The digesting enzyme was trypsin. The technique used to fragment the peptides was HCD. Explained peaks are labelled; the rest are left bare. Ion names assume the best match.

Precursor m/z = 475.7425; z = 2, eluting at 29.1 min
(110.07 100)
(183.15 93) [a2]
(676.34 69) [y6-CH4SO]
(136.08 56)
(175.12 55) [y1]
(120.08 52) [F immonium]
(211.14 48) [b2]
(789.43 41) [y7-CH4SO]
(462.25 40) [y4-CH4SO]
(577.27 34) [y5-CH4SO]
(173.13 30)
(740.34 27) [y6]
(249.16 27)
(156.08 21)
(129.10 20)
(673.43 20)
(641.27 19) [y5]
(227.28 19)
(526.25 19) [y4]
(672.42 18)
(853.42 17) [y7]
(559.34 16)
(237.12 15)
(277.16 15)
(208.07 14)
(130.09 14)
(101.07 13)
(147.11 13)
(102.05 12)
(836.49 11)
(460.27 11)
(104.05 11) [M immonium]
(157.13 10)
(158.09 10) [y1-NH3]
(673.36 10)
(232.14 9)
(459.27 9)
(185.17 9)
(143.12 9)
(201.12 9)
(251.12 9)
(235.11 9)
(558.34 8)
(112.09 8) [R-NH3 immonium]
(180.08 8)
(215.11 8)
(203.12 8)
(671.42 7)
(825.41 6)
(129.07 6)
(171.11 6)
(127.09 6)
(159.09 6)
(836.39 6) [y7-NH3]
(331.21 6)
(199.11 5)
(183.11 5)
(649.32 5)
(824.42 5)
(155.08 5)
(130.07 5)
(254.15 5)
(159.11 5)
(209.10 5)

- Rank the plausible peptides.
  PLVDFGM[+15.9949]R
Estimated confidence: 0.99

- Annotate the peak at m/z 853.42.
  m/z 853.42 = y7; the last 7 residues (LVDFGMR), charge 1+.

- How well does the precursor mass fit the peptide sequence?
  The theoretical m/z is 475.7418, which gives an error of +1.4 ppm.

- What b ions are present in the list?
  b2.